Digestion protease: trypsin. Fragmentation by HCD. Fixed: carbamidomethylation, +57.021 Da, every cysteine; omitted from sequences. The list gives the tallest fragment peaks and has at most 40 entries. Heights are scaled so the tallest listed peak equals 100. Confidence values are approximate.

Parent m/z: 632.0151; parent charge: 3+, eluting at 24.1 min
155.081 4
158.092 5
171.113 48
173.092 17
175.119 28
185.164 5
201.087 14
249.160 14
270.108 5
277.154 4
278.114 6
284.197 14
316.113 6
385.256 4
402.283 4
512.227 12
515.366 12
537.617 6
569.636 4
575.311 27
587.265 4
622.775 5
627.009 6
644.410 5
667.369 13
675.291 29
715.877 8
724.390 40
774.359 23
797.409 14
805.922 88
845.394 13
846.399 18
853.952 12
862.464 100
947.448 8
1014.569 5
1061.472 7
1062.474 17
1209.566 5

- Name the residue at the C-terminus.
  The residue is arginine (R).

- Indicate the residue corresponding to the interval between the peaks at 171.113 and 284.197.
  The two peaks differ by 113.084; this matches leucine or isoleucine (L/I), residue mass 113.084.

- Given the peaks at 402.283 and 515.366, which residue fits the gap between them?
  The gap comes to 113.083. The residue that fits is leucine or isoleucine (L/I), residue mass 113.084.

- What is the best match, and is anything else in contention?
  #1 AVLYNYRQNQELKVR - 99%

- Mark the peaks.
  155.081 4 unassigned
158.092 5 y(1)-NH3
171.113 48 b(2)
173.092 17 unassigned
175.119 28 y(1)
185.164 5 unassigned
201.087 14 unassigned
249.160 14 internal LY-CO
270.108 5 unassigned
277.154 4 internal LY
278.114 6 internal YN
284.197 14 b(3)
316.113 6 unassigned
385.256 4 y(3)-NH3
402.283 4 y(3)
512.227 12 unassigned
515.366 12 y(4)
537.617 6 y(12)(3+)
569.636 4 unassigned
575.311 27 y(13)(3+)
587.265 4 unassigned
622.775 5 unassigned
627.009 6 unassigned
644.410 5 y(5)
667.369 13 y(10)(2+)
675.291 29 unassigned
715.877 8 y(11)-NH3(2+)
724.390 40 y(11)(2+)
774.359 23 unassigned
797.409 14 y(12)-NH3(2+)
805.922 88 y(12)(2+)
845.394 13 unassigned
846.399 18 unassigned
853.952 12 y(13)-NH3(2+)
862.464 100 y(13)(2+)
947.448 8 unassigned
1014.569 5 y(8)
1061.472 7 unassigned
1062.474 17 unassigned
1209.566 5 unassigned